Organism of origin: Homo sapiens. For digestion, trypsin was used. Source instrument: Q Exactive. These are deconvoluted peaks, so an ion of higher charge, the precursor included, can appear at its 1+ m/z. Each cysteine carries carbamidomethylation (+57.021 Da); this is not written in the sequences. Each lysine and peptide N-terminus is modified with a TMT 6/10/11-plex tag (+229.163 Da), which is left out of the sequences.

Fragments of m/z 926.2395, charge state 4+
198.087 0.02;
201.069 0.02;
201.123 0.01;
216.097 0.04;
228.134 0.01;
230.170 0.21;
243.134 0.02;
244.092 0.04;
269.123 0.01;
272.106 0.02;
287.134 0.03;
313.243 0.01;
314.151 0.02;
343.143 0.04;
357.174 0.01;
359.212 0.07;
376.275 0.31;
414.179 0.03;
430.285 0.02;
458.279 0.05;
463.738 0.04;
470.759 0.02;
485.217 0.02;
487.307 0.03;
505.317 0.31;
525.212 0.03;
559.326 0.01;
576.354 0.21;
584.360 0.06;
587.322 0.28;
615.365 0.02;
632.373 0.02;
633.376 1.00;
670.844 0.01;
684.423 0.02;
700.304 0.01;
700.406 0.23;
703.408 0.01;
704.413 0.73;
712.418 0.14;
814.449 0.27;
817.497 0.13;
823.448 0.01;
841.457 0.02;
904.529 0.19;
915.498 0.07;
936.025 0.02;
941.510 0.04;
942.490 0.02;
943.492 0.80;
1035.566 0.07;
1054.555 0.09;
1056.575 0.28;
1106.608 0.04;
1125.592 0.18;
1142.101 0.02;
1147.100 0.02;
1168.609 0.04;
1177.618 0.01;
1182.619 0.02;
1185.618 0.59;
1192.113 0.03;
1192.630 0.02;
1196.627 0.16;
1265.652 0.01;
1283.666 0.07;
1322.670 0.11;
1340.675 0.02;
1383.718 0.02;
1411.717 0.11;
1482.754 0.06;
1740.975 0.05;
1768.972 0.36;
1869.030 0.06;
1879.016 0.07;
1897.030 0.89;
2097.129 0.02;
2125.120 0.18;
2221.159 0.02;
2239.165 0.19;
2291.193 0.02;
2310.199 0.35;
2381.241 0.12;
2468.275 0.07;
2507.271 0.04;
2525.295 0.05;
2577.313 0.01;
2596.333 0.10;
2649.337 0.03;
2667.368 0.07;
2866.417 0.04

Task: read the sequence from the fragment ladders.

From precursor m/z 926.2395 and charge 4+, the neutral mass comes to 3700.929 Da.

Start at 19.018 (water plus a proton) and follow the y series from the C-terminus:
y1 376.275: +357.257 = K(+229.16)
y2 505.317: +129.042 = E
y3 576.354: +71.037 = A
y4 633.376: +57.022 = G
y5 704.413: +71.037 = A
y6 817.497: +113.084 = L/I
y7 904.529: +87.032 = S
y8 1035.566: +131.037 = M
y9 1106.608: +71.042 = A
Going from the last y ion to the whole peptide (MH+): 2595.33 = unidentified residues

b ions read from the N-terminal end; the starting point is a proton (1.007):
b1 359.212: +358.205 = E with the terminal +229.16
b2 458.279: +99.067 = V
b3 587.322: +129.043 = E
b4 700.406: +113.084 = L/I
b5 814.449: +114.043 = N
b6 943.492: +129.043 = E
b7 1056.575: +113.083 = L/I
b8 1185.618: +129.043 = E
b10 1411.717: +226.099 = a gap that could be E + P
b11 1768.972: +357.255 = K(+229.16)
b12 1897.030: +128.058 = Q
b14 2125.120: +228.090 = a gap that could be M + P, or N + N
b15 2239.165: +114.045 = N
b16 2310.199: +71.034 = A
b17 2381.241: +71.042 = A
b18 2468.275: +87.034 = S
b19 2525.295: +57.020 = G
b20 2596.333: +71.038 = A
b21 2667.368: +71.035 = A

Reading, N- to C-terminus: EVELNELE<226.099>KQ<228.090>NAASGAAMSLAGAEK (unresolved stretches are given as masses). Mass does not tell L from I, so L stands for either.

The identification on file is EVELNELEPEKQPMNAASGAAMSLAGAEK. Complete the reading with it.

226.099: PE, 226.095 by calculation
228.090: PM, 228.093 by calculation
Calculated mass 3700.926 Da; observed 3700.929 Da.

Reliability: very high
What each peak is: 376.275 -> y1, 505.317 -> y2, 576.354 -> y3, 633.376 -> y4, 704.413 -> y5, 817.497 -> y6, 904.529 -> y7, 1035.566 -> y8, 1106.608 -> y9, 359.212 -> b1, 458.279 -> b2, 587.322 -> b3, 700.406 -> b4, 814.449 -> b5, 943.492 -> b6, 1056.575 -> b7, 1185.618 -> b8, 1411.717 -> b10, 1768.972 -> b11, 1897.030 -> b12, 2125.120 -> b14, 2239.165 -> b15, 2310.199 -> b16, 2381.241 -> b17, 2468.275 -> b18, 2525.295 -> b19, 2596.333 -> b20, 2667.368 -> b21, 487.307 -> y2-H2O, 615.365 -> y4-H2O, 1265.652 -> b9-NH3, 1879.016 -> b12-H2O, 1054.555 -> b14-NH3 2+, 2221.159 -> b15-H2O, 1147.100 -> b16-NH3 2+, 1182.619 -> b17-NH3 2+, 2507.271 -> b19-H2O, 2649.337 -> b21-H2O, 430.285 -> a2, 559.326 -> a3, 915.498 -> a6, 1383.718 -> a10, 1740.975 -> a11, 1869.030 -> a12, 2097.129 -> a14, 198.087 -> int(ASG-H2O), 201.123 -> int(SL), 216.097 -> int(ASG), 228.134 -> int(LN), 243.134 -> int(EL), 244.092 -> int(NE), 287.134 -> int(AASG), 343.143 -> int(PMN), 357.174 -> int(ELN), 414.179 -> int(PMNA), 485.217 -> int(PMNAA), 584.360 -> int(PEK), 712.418 -> int(PEKQ), 230.170 -> cleaved tag